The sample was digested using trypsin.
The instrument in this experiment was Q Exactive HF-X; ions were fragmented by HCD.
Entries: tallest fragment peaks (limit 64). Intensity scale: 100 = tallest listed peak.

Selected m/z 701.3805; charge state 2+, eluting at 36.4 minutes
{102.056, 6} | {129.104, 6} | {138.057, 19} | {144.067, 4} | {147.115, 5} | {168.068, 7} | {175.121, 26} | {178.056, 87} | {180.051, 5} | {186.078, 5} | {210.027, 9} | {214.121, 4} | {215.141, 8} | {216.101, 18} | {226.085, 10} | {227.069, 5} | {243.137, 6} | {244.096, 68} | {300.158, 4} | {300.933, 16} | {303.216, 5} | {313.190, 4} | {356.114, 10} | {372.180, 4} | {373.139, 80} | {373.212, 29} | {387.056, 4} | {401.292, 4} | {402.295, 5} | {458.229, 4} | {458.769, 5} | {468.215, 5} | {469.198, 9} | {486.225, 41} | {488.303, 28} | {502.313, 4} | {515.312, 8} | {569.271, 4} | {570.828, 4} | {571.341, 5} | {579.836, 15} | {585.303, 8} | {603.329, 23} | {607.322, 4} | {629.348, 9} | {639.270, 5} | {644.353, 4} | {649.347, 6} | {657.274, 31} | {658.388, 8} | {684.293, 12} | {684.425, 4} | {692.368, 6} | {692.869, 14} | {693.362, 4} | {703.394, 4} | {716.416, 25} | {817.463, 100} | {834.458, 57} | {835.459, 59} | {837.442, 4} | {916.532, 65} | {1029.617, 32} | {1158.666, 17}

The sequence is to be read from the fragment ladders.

The precursor, m/z 701.3805 with charge state 2+, has neutral mass 1400.746 Da.

The y series is read from the C-terminus and starts from water plus a proton (19.018):
y1 175.121: +156.103 = R
y2 303.216: +128.095 = K
y4 488.303: +185.087 = a gap consistent with A + N, or G + Q
y5 603.329: +115.026 = D
y6 716.416: +113.087 = L/I
y7 817.463: +101.047 = T
y8 916.532: +99.069 = V
y9 1029.617: +113.085 = L/I
y10 1158.666: +129.049 = E
Gap between the last y ion and the whole peptide (MH+): 243.09 = a gap consistent with D + Q, or E + N, or G + W

b ladder (N-terminus first), start = proton (1.007):
b2 244.096: +243.089 = a gap consistent with D + Q, or E + N, or G + W
b3 373.139: +129.043 = E
b4 486.225: +113.086 = L/I

Partial sequence: (243.089 Da)ELVTLD(185.087 Da)KR. Each L may be isoleucine.

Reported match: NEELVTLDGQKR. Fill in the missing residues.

NE accounts for the 243.089 gap (calc. 243.086).
GQ accounts for the 185.087 gap (calc. 185.080).
Peptide mass: 1400.726 Da (calculated).

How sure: 99%
Fragment ions:
- 817.463: y7
- 373.139: b3
- 244.096: b2
- 916.532: y8
- 486.225: b4
- 1029.617: y9
- 488.303: y4
- 175.121: y1
- 716.416: y6
- 603.329: y5
- 216.101: a2
- 1158.666: y10
- 579.836: y10^2
- 692.869: parent-NH3^2
- 356.114: b3-NH3
- 226.085: b2-H2O
- 469.198: b4-NH3
- 515.312: y9^2
- 215.141: int(TL)
- 692.368: parent-H2O^2
- 102.056: imm. E
- 243.137: int(EL)
- 458.769: y8^2
- 227.069: b2-NH3
- 303.216: y2
- 468.215: b4-H2O
- 372.180: int(EEL)
- 570.828: y10-H2O^2
- 644.353: y11^2
- 458.229: a4